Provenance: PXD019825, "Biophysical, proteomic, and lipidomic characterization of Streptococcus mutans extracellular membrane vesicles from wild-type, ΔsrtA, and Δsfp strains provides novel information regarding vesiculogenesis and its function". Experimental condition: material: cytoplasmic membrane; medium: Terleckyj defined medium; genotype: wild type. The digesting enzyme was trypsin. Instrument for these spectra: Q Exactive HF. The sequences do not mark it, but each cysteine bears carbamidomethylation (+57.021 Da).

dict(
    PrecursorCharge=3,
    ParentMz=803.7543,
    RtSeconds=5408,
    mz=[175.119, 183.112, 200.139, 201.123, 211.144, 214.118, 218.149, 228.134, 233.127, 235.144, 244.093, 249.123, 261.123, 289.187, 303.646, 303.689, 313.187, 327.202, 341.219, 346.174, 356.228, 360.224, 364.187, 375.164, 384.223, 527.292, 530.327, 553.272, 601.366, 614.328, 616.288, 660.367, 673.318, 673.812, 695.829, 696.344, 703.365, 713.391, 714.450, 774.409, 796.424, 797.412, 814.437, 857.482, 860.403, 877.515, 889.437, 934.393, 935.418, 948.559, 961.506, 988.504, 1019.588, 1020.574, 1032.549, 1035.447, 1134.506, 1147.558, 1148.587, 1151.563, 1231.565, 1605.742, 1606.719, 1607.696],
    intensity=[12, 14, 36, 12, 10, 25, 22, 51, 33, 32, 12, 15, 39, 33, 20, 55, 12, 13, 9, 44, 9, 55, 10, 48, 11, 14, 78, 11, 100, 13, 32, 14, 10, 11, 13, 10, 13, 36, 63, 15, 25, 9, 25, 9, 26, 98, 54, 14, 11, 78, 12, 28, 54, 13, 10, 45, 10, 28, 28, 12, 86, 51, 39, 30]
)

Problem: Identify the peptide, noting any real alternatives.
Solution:
1. KNNVASVTFADNEAAYLAGIAAAK, probability 99%

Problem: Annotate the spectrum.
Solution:
y2-H2O+: 200.139
y2-NH3+: 201.123
internal-NV: 214.118
y2+: 218.149
internal-NE: 244.093
internal-TF: 249.123
y3+: 289.187
internal-AGIA: 313.187
internal-IAAA: 327.202
y4+: 360.224
b5+: 527.292
y6+: 530.327
y7+: 601.366
b6+: 614.328
b13++: 695.829
b7+: 713.391
y8+: 714.450
b8-H2O+: 796.424
b8-NH3+: 797.412
b8+: 814.437
y9+: 877.515
y10+: 948.559
b9+: 961.506
y11+: 1019.588
b10+: 1032.549
b11+: 1147.558

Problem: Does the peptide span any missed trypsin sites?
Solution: Yes, 1; the enzyme did not cut after K1.

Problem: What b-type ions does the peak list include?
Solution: b5, b6, b7, b8, b9, b10, b11 and b13.